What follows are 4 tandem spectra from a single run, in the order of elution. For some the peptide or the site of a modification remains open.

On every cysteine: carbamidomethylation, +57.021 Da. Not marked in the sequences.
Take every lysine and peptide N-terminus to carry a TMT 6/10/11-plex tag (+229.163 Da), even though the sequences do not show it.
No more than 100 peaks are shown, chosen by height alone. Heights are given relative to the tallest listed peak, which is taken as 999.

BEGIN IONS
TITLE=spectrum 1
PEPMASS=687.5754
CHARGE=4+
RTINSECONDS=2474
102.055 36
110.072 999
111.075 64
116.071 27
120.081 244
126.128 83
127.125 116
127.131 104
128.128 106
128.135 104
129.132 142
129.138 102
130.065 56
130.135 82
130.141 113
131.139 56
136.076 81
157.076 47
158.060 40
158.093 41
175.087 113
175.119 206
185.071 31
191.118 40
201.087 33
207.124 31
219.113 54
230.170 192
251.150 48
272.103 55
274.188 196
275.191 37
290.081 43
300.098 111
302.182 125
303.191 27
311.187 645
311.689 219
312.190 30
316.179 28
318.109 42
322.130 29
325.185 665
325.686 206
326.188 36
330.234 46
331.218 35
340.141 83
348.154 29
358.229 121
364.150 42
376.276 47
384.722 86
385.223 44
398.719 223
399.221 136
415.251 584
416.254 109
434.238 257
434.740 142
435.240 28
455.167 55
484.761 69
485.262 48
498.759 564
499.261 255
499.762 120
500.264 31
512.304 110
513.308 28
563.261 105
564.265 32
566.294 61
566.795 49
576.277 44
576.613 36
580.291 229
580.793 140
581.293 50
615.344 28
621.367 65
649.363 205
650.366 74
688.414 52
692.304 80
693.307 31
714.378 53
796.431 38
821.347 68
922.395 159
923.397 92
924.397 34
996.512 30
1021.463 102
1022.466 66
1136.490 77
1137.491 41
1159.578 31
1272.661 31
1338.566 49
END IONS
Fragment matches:
110.07	immonium H
325.19	b4++
415.25	b2
498.76	b7++
434.24	b6++
499.26	b7++ 13C
120.08	immonium F
580.29	b8++
398.72	b5++
325.69	b4++ 13C
175.12	y1
649.36	b4
274.19	y2
230.17	intact tag
922.40	y7
129.13	reporter
434.74	b6++ 13C
580.79	b8++ 13C
399.22	b5++ 13C
358.23	b1
499.76	b7++ 13C2
127.13	reporter
130.14	reporter
512.30	b3
416.25	b2 13C
128.13	reporter
563.26	y4
128.14	reporter
127.13	reporter
1021.46	y8
129.14	reporter
923.40	y7 13C
126.13	reporter
340.14	internal HW(+15.99)
130.14	reporter
136.08	immonium Y
692.30	y5
1136.49	y9
650.37	b4 13C
821.35	y6
1022.47	y8 13C
621.37	a4
111.08	immonium H 13C
131.14	reporter
455.17	internal HW(+15.99)D
219.11	internal FA
581.29	b8++ 13C2
1338.57	y10
251.15	internal LH
330.23	a1
576.28	b12+++
385.22	y3-H2O
290.08	internal EC
318.11	internal W(+15.99)D
364.15	internal AEY
1137.49	y9 13C
158.09	y1-NH3
191.12	internal FA-CO
796.43	b5
275.19	y2 13C
576.61	b12+++ 13C
326.19	b4++ 13C2
102.06	immonium E
924.40	y7 13C2
201.09	internal AE
564.27	y4 13C
1159.58	b8
1272.66	b9
500.26	b7++ 13C3
693.31	y5 13C
996.51	b7
348.15	internal FAE
316.18	b4-H2O++
513.31	b3 13C
435.24	b6++ 13C2
Assignment: QGPHFAEYLHW(+15.99)DVTEECEVR (fair, 75%)

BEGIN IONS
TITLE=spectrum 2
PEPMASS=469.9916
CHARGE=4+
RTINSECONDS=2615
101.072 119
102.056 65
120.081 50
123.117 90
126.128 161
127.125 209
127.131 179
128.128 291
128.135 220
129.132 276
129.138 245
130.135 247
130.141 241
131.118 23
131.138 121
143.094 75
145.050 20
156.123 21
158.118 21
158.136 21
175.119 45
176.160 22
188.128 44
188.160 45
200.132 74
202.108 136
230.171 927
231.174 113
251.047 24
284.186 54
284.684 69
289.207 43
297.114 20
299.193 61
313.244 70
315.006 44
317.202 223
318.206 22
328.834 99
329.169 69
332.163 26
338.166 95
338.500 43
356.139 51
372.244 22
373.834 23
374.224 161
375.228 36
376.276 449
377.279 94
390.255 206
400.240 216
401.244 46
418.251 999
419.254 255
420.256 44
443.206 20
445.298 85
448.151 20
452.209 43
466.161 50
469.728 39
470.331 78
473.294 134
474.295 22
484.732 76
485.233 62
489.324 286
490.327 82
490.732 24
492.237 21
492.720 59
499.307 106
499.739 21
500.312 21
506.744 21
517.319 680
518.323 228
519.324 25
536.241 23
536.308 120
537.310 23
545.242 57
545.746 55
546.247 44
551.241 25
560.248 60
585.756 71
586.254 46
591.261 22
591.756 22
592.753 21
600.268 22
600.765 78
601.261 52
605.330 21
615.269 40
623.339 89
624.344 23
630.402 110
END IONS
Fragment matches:
418.25	b2
230.17	intact tag
517.32	b3
376.28	y1
128.13	reporter
489.32	a3
129.13	reporter
419.25	b2 13C
130.14	reporter
129.14	reporter
130.14	reporter
518.32	b3 13C
317.20	b1
128.14	reporter
400.24	b2-H2O
127.13	reporter
390.26	a2
127.13	reporter
126.13	reporter
131.14	reporter
536.31	y2
101.07	immonium Q
231.17	intact tag 13C
630.40	b4
499.31	b3-H2O
377.28	y1 13C
623.34	y3
490.33	a3 13C
102.06	immonium E
560.25	y7++
401.24	b2-H2O 13C
420.26	b2 13C2
452.21	y5++
289.21	a1
615.27	y8-H2O++
519.32	b3 13C2
551.24	y7-H2O++
624.34	y3 13C
537.31	y2 13C
318.21	b1 13C
605.33	y3-H2O
500.31	b3-H2O 13C
443.21	y5-H2O++
Assignment: STVLQSELESCK and a calcium ion in place of two protons (+37.947 Da), position not fixed by the fragments (good, 90%)

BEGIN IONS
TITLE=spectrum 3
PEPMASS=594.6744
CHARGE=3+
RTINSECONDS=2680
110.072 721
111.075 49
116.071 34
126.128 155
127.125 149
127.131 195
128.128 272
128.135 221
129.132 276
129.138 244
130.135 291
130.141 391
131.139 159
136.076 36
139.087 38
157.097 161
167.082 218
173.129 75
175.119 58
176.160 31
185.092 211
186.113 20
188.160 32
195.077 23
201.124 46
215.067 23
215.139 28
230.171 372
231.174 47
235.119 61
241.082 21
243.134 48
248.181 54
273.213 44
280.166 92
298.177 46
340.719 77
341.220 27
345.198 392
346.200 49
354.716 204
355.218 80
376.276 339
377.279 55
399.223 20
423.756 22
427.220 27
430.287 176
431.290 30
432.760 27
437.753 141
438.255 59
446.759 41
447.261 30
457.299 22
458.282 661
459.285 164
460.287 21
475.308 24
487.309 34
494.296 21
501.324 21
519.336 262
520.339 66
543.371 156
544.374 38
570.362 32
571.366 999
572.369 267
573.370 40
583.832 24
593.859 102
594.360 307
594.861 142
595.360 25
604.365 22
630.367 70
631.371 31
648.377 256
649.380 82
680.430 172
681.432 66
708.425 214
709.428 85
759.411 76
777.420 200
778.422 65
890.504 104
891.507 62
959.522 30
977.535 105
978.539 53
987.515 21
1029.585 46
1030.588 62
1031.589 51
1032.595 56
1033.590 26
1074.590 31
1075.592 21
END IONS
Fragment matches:
571.37	b3
110.07	immonium H
458.28	b2
345.20	b1
130.14	reporter
230.17	intact tag
376.28	y1
130.14	reporter
129.13	reporter
128.13	reporter
572.37	b3 13C
519.34	y2
648.38	y3
129.14	reporter
128.14	reporter
167.08	internal PS-H2O
708.43	b4
185.09	internal PS
354.72	b4++
777.42	y4
127.13	reporter
430.29	a2
680.43	a4
459.29	b2 13C
157.10	internal PS-CO
131.14	reporter
543.37	a3
126.13	reporter
127.13	reporter
437.75	b6-H2O++
977.54	y6
890.50	y5
280.17	internal PSL-H2O
709.43	b4 13C
649.38	y3 13C
355.22	b4++ 13C
759.41	y4-H2O
173.13	internal SL-CO
630.37	y3-H2O
520.34	y2 13C
681.43	a4 13C
778.42	y4 13C
891.51	precursor++
235.12	internal HP
438.26	b6-H2O++ 13C
377.28	y1 13C
978.54	y6 13C
111.08	immonium H 13C
346.20	b1 13C
243.13	internal LE
231.17	intact tag 13C
201.12	internal SL
298.18	internal PSL
446.76	b6++
573.37	b3 13C2
544.37	a3 13C
1074.59	y7
631.37	y3-H2O 13C
431.29	a2 13C
447.26	b6++ 13C
959.52	y6-H2O
215.14	internal LE-CO
427.22	internal PSLE
501.32	y2-H2O
1075.59	y7 13C
494.30	b7-H2O++
460.29	b2 13C2
Assignment: DLLHPSLEEE(+14.02)K (good, 85%)
PTMs: methylation on E10 | Formula: C74[13C]8H134N16[15N]2O25 | Precursor error: +2.1 ppm | Explained intensity: 87%

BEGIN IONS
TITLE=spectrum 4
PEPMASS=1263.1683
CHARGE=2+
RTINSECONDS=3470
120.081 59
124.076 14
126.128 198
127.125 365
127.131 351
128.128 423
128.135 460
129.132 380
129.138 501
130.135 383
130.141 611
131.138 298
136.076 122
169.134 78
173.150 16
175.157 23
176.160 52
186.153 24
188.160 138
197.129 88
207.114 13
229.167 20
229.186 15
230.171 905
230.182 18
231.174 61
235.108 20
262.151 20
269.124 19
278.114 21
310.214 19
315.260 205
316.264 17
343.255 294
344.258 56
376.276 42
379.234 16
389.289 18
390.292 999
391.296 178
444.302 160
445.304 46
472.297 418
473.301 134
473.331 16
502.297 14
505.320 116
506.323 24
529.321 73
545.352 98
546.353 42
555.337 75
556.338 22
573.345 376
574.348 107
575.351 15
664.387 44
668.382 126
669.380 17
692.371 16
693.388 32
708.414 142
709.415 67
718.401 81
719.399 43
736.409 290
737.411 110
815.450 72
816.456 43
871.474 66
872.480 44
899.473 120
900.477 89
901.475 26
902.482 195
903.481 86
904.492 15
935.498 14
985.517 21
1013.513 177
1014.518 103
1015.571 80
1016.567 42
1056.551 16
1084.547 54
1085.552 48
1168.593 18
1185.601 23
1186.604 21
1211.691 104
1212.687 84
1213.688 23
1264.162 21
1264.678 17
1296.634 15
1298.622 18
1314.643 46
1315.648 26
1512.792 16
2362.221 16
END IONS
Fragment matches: none made
Assignment: none found

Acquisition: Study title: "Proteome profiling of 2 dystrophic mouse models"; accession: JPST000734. Sample from Mus musculus. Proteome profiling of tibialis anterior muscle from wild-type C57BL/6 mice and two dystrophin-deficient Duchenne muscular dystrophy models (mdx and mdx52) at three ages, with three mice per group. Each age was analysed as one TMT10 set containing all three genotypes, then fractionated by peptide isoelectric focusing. The protein sample was treated with trypsin for digestion. Setup: Q Exactive, HCD.